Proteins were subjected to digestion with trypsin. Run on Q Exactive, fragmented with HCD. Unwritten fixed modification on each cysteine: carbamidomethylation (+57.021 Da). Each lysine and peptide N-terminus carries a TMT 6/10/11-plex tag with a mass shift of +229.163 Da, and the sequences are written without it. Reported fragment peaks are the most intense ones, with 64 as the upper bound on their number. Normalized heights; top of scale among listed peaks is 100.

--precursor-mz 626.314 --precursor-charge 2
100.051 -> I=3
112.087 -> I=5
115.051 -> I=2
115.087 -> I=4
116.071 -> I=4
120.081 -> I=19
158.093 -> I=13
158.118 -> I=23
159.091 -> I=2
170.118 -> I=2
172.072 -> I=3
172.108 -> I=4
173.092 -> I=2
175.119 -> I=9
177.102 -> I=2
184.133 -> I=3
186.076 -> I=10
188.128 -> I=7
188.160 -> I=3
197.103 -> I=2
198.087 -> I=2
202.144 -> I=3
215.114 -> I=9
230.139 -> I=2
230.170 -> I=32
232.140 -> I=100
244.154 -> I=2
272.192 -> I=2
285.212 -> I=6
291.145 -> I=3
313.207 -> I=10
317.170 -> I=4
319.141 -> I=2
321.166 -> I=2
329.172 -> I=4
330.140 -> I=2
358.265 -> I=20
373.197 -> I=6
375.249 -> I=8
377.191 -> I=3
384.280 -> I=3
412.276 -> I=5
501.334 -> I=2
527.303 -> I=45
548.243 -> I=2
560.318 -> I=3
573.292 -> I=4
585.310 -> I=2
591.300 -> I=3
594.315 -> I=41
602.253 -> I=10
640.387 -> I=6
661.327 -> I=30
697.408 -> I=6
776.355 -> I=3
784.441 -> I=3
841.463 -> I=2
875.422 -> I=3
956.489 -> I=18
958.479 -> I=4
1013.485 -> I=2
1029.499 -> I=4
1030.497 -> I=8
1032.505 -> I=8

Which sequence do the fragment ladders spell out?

For the precursor at m/z 626.314 in charge state 2+, the neutral mass is 1250.613 Da.

y fragments, read from the C-terminus, starting with one water and one proton (19.018):
y1 175.119: +156.101 = R
y2 232.140: +57.021 = G
y? 548.243: +316.103 = residues left unassigned
y? 661.327: +113.084 = L/I
y? 776.355: +115.028 = D
y? 875.422: +99.067 = V
Whole peptide (MH+) minus the last y ion: 376.20 = M(+15.99) with the terminal +229.16

The steps fix M[+15.9949]VDL{316.103}GR, where a mass stands for residues that they leave open. L is written for L/I.

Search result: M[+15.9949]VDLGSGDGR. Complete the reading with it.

GSGD weighs 316.102, for the gap of 316.103.
Total: 1250.613 Da calculated, 1250.613 Da from the precursor.

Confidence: near certain, 99%
Annotated peaks: 112.087 = R-17 immonium; 158.093 = y1-17; 175.119 = y1; 215.114 = y2-17; 230.170 = intact tag; 232.140 = y2; 330.140 = y3-17; 412.276 = b2-64; 527.303 = b3-64; 548.243 = y6; 573.292 = b3-18; 591.300 = b3; 594.315 = prec-64(2+); 640.387 = b4-64; 661.327 = y7; 697.408 = b5-64; 776.355 = y8; 784.441 = b6-64; 841.463 = b7-64; 875.422 = y9; 956.489 = b8-64